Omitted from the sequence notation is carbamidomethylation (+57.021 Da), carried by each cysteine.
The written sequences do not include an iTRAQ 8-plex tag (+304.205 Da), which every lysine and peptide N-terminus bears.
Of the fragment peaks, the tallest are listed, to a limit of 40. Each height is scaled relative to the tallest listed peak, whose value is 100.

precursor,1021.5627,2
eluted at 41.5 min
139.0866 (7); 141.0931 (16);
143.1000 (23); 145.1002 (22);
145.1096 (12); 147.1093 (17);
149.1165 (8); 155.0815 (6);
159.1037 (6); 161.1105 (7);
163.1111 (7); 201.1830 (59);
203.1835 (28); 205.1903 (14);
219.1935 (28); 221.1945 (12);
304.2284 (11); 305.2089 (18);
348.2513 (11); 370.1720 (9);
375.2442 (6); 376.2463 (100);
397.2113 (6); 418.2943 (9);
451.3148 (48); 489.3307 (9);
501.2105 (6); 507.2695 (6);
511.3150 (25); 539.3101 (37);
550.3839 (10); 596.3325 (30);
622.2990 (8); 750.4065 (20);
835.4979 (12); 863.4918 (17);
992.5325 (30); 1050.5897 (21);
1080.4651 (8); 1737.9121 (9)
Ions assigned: internal GP = 155.0815; whole tag = 305.2089; a1 = 348.2513; internal PTGN = 370.1720; b1 = 376.2463; y1 = 451.3148; internal PTGNM = 501.2105; a2 = 511.3150; b2 = 539.3101; y2 = 550.3839; b3 = 596.3325; b5 = 750.4065; a6 = 835.4979; b6 = 863.4918; b7 = 992.5325; y7 = 1050.5897
Candidates, best first:
1) AYGPGIEPTGNMVK (near certain)
Modifications: only the fixed ones; Formula: C77[13C]14H148N22[15N]2O26S; Monoisotopic mass: 2041.1128 Da; Mass error: -0.9 ppm; Share of listed intensity explained: 54%; Organism: Homo sapiens; Precursor neutral mass: 2041.111 Da; Order not shown by the fragments: P4-G5, P8-M12

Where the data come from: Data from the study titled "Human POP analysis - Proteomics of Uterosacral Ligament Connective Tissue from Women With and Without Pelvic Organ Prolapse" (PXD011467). The sample material stems from Homo sapiens. The sample: material: uterosacral ligament connective tissue. Digestion enzyme: trypsin. Spectra were acquired on Q Exactive.